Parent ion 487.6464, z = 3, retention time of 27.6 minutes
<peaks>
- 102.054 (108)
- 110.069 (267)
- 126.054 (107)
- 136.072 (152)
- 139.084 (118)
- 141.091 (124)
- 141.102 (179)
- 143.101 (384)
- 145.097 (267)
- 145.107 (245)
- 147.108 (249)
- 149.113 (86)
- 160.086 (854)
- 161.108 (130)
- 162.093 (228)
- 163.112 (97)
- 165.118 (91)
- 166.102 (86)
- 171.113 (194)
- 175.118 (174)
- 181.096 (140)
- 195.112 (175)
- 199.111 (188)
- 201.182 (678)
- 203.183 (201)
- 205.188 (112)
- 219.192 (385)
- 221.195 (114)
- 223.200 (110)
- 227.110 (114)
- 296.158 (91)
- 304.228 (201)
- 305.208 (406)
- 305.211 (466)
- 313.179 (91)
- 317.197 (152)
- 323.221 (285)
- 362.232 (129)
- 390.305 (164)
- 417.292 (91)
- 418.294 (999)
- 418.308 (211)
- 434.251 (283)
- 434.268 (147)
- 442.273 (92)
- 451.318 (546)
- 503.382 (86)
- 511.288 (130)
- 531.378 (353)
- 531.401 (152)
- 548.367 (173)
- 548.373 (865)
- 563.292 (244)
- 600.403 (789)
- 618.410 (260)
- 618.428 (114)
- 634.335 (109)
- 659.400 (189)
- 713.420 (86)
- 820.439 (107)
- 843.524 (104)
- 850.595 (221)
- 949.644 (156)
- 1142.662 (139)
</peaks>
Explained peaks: int(PPT) (296.158) | tag ion (305.211) | a1 (390.305) | b1 (418.294) | y1 (451.318) | a2 (503.382) | b2 (531.378) | y2 (548.373) | b3-H2O (600.403) | b3 (618.410) | y5 (843.524)
Top candidate: [iTRAQ8plex]-LLSPPTPK[iTRAQ8plex] (prob. 99%)
PTMs: an iTRAQ 8-plex tag on the N-terminus and an iTRAQ 8-plex tag on K8 | Calculated mass: 1459.9224 Da | Precursor error: -3.4 ppm | Share of listed intensity explained: 32% | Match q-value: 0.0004 | From protein: Ribosome biogenesis protein NOP53 (Nop53, Q8BK35) | Species: Mus musculus | Residues whose order the peaks leave open: P4-T6

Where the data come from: Sample species: Mus musculus. Experimental condition: material: cultured fibroblast cells; time: 24 h treatment; medium: DMEM with 10% fetal bovine serum; mixed in run: normal NIH-3T3 and Ras-transformed NIH-3T3 cells treated with vehicle (DMSO), geldanamycin, PU-H71 or pochoxime A. Proteolytic enzyme: trypsin. Run on TripleTOF 5600.